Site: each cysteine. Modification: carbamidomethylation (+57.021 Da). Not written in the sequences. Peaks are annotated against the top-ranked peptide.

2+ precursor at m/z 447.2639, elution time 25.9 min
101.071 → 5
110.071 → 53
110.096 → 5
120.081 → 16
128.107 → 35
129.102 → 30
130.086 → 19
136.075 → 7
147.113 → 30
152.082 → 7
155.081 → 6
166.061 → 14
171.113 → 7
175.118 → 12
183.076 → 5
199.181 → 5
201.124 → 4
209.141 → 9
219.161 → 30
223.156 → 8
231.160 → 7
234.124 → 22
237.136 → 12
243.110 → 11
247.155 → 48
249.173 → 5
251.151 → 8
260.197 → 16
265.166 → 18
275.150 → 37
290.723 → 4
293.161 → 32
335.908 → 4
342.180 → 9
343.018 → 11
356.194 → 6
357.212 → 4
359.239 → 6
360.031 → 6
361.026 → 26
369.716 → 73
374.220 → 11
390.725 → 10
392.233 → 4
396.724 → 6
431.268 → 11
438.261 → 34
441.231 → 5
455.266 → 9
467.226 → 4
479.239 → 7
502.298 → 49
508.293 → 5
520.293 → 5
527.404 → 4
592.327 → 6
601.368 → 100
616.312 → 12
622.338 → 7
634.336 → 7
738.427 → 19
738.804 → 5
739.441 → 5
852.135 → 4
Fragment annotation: {"147.113": "y1 +K", "260.197": "y2 +L", "431.268": "y4 +GN", "502.298": "y5 +A", "601.368": "y6 +V", "738.427": "y7 +H", "369.716": "y7(2+)", "293.161": "b2 +(+42.01)-LH", "392.233": "b3 +V", "520.293": "b5 +AG", "634.336": "b6 +N", "129.102": "y1-H2O", "130.086": "y1-NH3", "357.212": "y3-NH3", "275.150": "b2-H2O", "374.220": "b3-H2O", "616.312": "b6-H2O", "128.107": "a1", "265.166": "a2", "438.261": "precursor-H2O(2+)", "171.113": "int(VA)", "209.141": "int(HV-CO)", "237.136": "int(HV)", "243.110": "int(AGN)", "342.180": "int(VAGN)", "356.194": "int(AGNL)", "110.071": "immonium H"}
Sequence: (+42.01)-LHVAGNLK (very strong)
Modifications: acetylation on the N-terminus
Chemical formula: C40H68N12O11
Mass error: +0.2 ppm
Backbone bonds with an ion: 7 of 7
Protein match: Apolipoprotein B-100 (APOB, P04114)
Residues: 1821-1828
Observed mass: 892.513 Da
Order not shown by the fragments: none

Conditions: The biological source of the sample is Homo sapiens. Proteolytic enzyme: trypsin. The spectra were recorded with HCD fragmentation.